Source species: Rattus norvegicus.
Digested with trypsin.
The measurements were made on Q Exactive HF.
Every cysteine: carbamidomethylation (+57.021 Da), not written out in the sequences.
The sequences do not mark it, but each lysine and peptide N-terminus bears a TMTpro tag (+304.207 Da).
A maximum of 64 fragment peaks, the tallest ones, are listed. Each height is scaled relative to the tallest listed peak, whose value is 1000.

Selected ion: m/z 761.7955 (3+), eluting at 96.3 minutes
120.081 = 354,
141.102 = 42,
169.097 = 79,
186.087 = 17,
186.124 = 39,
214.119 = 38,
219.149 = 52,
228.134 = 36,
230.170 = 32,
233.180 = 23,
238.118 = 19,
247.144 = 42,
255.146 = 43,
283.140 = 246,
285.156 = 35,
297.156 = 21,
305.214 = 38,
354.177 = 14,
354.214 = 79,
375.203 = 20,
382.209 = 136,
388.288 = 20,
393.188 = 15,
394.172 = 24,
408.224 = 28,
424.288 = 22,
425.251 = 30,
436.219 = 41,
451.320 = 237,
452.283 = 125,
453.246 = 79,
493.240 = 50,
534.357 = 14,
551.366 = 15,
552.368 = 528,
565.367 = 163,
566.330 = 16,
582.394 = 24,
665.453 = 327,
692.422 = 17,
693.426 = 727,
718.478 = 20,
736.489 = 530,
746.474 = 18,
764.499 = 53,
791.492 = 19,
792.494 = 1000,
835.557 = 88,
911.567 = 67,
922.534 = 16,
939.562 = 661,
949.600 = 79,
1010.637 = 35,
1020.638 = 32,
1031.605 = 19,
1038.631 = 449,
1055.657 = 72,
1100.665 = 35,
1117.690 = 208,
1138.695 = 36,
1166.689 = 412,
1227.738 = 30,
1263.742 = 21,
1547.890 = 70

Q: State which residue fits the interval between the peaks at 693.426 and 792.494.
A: For a gap of 99.068, the match is valine (V), with residue mass 99.068.

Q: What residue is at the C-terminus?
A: K (lysine).

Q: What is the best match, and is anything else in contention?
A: FLQVFVQPANVAITK - 99%

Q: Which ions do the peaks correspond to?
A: {"120.081": "imm F", "141.102": "int(PA-CO)", "169.097": "int(PA)", "186.087": "int(AN)", "186.124": "int(NV-CO)", "214.119": "int(NV)", "219.149": "int(VF-CO)", "228.134": "int(QV)", "247.144": "int(VF)", "283.140": "int(PAN)", "285.156": "int(ANV)", "297.156": "int(QPA)", "305.214": "cleaved tag", "375.203": "int(QVF)", "382.209": "int(PANV)", "424.288": "a1", "451.320": "y1", "452.283": "b1", "453.246": "int(PANVA)", "534.357": "y2-H2O", "552.368": "y2", "565.367": "b2", "566.330": "int(PANVAI)", "665.453": "y3", "693.426": "b3", "718.478": "y4-H2O", "736.489": "y4", "764.499": "a4", "792.494": "b4", "835.557": "y5", "911.567": "a5", "922.534": "b5-NH3", "939.562": "b5", "949.600": "y6", "1010.637": "a6", "1020.638": "y7", "1038.631": "b6", "1100.665": "y8-NH3", "1117.690": "y8", "1138.695": "a7", "1166.689": "b7", "1227.738": "y9-H2O", "1263.742": "b8", "1547.890": "b11"}

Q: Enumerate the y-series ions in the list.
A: y1, y2, y3, y4, y5, y6, y7 and y8.

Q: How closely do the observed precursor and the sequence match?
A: The deviation from the calculated m/z of 761.7955 is 0.0 ppm.

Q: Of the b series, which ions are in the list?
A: b1, b2, b3, b4, b5, b6, b7, b8 and b11.

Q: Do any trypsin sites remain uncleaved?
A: None.